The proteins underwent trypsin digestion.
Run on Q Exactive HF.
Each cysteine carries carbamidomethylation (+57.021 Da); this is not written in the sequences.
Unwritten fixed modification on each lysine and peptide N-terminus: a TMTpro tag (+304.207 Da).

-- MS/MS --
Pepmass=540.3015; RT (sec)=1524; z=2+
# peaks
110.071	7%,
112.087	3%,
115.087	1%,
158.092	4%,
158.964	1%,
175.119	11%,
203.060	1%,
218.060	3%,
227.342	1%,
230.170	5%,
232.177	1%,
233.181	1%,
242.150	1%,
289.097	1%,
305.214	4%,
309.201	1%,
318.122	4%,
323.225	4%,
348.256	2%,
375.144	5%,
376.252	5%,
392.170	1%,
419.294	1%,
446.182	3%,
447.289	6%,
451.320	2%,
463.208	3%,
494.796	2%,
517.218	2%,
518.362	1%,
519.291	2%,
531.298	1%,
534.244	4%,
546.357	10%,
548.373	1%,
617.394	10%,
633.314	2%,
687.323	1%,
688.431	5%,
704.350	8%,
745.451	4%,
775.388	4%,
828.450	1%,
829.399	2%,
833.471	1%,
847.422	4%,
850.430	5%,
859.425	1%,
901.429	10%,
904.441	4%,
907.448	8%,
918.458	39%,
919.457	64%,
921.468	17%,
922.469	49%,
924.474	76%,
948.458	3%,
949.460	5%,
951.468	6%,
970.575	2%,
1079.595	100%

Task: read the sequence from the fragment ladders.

Neutral mass 1078.588 Da (precursor m/z 540.3015, 2+).

y ions read from the C-terminal end; the starting point is water plus a proton (19.018):
y1 175.119: +156.101 = R
y3 392.170: +217.051 = possibly C(+57.02) + G (order not shown)
y4 463.208: +71.038 = A
y5 534.244: +71.036 = A
y6 633.314: +99.070 = V
y7 704.350: +71.036 = A
End of the y ladder to MH+: 375.25 = A with the terminal +304.21

b series read N-terminus first; origin at a proton (1.007):
b1 376.252: +375.245 = A with the terminal +304.21
b2 447.289: +71.037 = A
b3 546.357: +99.068 = V
b4 617.394: +71.037 = A
b5 688.431: +71.037 = A
b6 745.451: +57.020 = G
Last b ion to whole peptide (MH+, less water): 316.13 = possibly C(+57.02) + R (order not shown)

From b 745.451, y 175.119 and the neutral mass: 160.03 = C(+57.02)

Match = AAVAAGCR, mass (calc.) = 1078.588 Da.

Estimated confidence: 99%
Peaks accounted for:
112.087  immonium R-NH3
158.092  y1-NH3+
175.119  y1+
305.214  tag ion
318.122  y2-NH3+
348.256  a1+
375.144  y3-NH3+
376.252  b1+
392.170  y3+
419.294  a2+
446.182  y4-NH3+
447.289  b2+
463.208  y4+
517.218  y5-NH3+
518.362  a3+
531.298  p-H2O++
534.244  y5+
546.357  b3+
617.394  b4+
633.314  y6+
687.323  y7-NH3+
688.431  b5+
704.350  y7+
745.451  b6+
1079.595  p+